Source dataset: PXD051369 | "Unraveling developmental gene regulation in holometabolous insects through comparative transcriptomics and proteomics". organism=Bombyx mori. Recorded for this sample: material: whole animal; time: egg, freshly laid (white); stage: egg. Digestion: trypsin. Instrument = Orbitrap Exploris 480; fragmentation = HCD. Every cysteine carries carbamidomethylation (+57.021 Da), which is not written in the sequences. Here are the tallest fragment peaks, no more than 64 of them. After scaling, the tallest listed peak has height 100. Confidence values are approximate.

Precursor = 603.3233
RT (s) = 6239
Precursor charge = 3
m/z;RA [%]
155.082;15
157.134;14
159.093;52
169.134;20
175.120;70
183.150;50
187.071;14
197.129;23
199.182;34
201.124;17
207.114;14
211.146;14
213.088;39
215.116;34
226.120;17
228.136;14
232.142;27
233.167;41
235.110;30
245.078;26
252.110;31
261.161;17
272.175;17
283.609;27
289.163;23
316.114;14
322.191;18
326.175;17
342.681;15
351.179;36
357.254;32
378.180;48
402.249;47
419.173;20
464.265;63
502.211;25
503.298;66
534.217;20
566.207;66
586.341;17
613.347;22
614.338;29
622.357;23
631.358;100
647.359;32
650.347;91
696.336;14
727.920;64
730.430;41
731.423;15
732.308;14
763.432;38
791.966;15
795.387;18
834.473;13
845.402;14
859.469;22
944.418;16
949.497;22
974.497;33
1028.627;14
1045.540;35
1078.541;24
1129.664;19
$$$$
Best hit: HNVLWIADEVQTGLGR, 99%
Modifications: none | Chemical formula: C80H126N24O24 | Calculated monoisotopic mass: 1806.9377 Da | Intensity explained: 48% | Bonds covered: 13 of 15 | Neutral mass: 1806.948 Da | Order not shown by the fragments: H1-N2, G13-L14
Assigned peaks: {"159.093": "Imm-W", "175.120": "y1", "215.116": "y2-NH3", "228.136": "VQ internal", "232.142": "y2", "245.078": "DE internal", "252.110": "b2", "316.114": "ADE internal", "351.179": "b3", "402.249": "y4", "464.265": "b4", "503.298": "y5", "613.347": "y6-H2O", "631.358": "y6", "650.347": "b5", "730.430": "y7", "763.432": "b6", "834.473": "b7", "859.469": "y8", "949.497": "b8", "974.497": "y9", "1045.540": "y10", "1078.541": "b9"}